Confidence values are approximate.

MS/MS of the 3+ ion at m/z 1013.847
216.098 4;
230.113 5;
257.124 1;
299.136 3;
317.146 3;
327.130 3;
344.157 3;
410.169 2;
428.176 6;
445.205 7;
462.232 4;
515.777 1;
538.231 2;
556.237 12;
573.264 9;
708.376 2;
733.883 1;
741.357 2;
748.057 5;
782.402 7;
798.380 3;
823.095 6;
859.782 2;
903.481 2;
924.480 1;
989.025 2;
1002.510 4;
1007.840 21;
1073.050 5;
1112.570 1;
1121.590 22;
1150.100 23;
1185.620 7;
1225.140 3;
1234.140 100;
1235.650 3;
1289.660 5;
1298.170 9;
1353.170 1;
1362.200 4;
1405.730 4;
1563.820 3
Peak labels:
708.376	y7
515.777	y10²⁺
733.883	y15²⁺
1563.820	y16
782.402	y16²⁺
924.480	y18²⁺
989.025	y19²⁺
1073.050	y21²⁺
1121.590	y22²⁺
1150.100	y23²⁺
1185.620	y24²⁺
1234.140	y25²⁺
1298.170	y26²⁺
1362.200	y27²⁺
1405.730	y28²⁺
230.113	b2
317.146	b3
445.205	b4
573.264	b5
741.357	b7
798.380	b8
1289.660	y26-NH3²⁺
299.136	b3-H2O
428.176	b4-NH3
556.237	b5-NH3
1007.840	precursor-H2O³⁺
216.098	int(SQ)
257.124	int(QQ)
344.157	int(SQQ)
Peptide candidates:
1) QTSQQPAGPPAQ[Deamidated]QRPPPQGGPPQPGPGPQR (0.70)
2) QTSQQPAGPPAQQ[Deamidated]RPPPQGGPPQPGPGPQR (0.20)
Species: Mus musculus; Observed mass: 3038.519 Da

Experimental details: The sample was prepared from Mus musculus. Enzymatic digestion was performed using trypsin. Instrument used: Q Exactive.